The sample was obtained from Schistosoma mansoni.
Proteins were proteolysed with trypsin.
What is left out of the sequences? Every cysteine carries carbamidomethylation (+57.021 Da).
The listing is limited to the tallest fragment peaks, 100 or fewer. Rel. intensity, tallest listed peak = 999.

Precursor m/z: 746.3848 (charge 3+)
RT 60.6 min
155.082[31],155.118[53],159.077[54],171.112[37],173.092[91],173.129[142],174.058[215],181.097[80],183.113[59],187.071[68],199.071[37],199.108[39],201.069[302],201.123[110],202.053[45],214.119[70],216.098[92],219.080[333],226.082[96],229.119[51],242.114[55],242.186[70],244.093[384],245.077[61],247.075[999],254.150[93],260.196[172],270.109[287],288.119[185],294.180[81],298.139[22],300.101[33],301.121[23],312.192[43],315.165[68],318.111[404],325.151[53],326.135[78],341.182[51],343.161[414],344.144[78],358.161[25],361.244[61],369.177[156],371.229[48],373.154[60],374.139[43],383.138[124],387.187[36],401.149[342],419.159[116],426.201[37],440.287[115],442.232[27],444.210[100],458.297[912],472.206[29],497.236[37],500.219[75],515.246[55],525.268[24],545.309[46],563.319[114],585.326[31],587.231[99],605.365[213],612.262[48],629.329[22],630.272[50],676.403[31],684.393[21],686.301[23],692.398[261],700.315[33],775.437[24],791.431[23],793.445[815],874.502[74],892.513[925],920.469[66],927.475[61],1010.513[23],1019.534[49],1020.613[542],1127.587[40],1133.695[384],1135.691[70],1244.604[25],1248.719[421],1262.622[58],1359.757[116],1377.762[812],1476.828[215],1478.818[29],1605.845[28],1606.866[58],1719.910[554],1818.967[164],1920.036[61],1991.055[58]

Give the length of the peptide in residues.
20 residues in total.

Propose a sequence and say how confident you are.
* MDATVNEVEDLKVTSFPTLK (confidence 0.99)

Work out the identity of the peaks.
  155.082 int(AT-18)
  159.077 int(DA-28)
  171.112 int(PT-28)
  173.092 int(AT)
  173.129 int(TV-28)
  181.097 int(PT-18)
  183.113 int(TV-18)
  187.071 int(DA)
  199.108 int(PT)
  201.123 int(TV)
  214.119 int(VN)
  216.098 int(NE-28)
  219.080 a(2)
  226.082 int(NE-18)
  229.119 int(EV)
  242.186 y(2)-18
  244.093 int(NE)
  245.077 int(ED)
  247.075 b(2)
  260.196 y(2)
  270.109 int(DAT-18)
  288.119 int(DAT)
  294.180 y(5)-18^2+
  300.101 b(3)-18
  312.192 int(PTL)
  315.165 int(TVN)
  318.111 b(3)
  325.151 int(VNE-18)
  326.135 int(VED-18)
  343.161 int(VNE)
  344.144 int(VED)
  358.161 int(EVE)
  361.244 y(3)
  387.187 int(DATV)
  401.149 b(4)-18
  419.159 b(4)
  440.287 y(4)-18
  442.232 int(VNEV)
  444.210 int(TVNE)
  458.297 y(4)
  472.206 int(NEVE)
  500.219 b(5)-18
  605.365 y(5)
  692.398 y(6)
  775.437 y(7)-18
  793.445 y(7)
  874.502 y(8)-18
  892.513 y(8)
  1020.613 y(9)
  1133.695 y(10)
  1248.719 y(11)
  1359.757 y(12)-18
  1377.762 y(12)
  1476.828 y(13)
  1719.910 y(15)
  1818.967 y(16)
  1920.036 y(17)
  1991.055 y(18)

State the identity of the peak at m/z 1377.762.
Peak m/z 1377.762 -> y(12): the last 12 residues (EDLKVTSFPTLK), charge 1+.